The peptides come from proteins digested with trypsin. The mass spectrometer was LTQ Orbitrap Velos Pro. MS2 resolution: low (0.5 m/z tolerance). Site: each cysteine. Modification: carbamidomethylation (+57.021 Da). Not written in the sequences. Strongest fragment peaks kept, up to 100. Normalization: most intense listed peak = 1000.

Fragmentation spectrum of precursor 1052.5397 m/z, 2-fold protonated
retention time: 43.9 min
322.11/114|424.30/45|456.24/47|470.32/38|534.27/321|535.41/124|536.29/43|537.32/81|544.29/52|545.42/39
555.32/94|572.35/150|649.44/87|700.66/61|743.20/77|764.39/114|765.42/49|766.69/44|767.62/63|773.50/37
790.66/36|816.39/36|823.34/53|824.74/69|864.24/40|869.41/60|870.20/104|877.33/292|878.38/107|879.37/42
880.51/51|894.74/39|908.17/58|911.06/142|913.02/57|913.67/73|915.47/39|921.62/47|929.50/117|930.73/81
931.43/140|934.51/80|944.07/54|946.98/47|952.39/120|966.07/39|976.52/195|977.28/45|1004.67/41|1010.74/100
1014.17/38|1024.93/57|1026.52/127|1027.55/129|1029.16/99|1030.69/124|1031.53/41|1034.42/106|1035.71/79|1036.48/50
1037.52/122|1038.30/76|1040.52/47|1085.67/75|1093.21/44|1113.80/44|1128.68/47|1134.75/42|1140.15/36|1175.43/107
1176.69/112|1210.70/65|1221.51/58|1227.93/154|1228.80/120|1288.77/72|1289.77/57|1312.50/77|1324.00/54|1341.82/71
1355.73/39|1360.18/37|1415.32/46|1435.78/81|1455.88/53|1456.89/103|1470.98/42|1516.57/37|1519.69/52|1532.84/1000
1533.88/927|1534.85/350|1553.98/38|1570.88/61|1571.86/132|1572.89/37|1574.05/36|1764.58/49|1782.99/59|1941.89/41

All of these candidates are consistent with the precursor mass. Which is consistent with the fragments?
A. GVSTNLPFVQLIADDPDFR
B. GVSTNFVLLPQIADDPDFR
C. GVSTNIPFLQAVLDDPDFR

Candidate C.

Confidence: very strong
Annotation: 322.11 [y2], 534.27 [y4], 535.41 [y4 M+1], 544.29 [a6], 555.32 [b6-NH3], 572.35 [b6], 649.44 [y5], 764.39 [y6], 765.42 [y6 M+1], 816.39 [b8], 877.33 [y7], 878.38 [y7 M+1], 880.51 [y15²⁺], 929.50 [b9], 931.43 [y16²⁺], 976.52 [y8], 1040.52 [b10-NH3], 1128.68 [b11], 1175.43 [y10], 1210.70 [b12-NH3], 1288.77 [y11], 1289.77 [y11 M+1], 1435.78 [y12], 1455.88 [b14], 1532.84 [y13], 1533.88 [y13 M+1], 1570.88 [b15], 1782.99 [b17]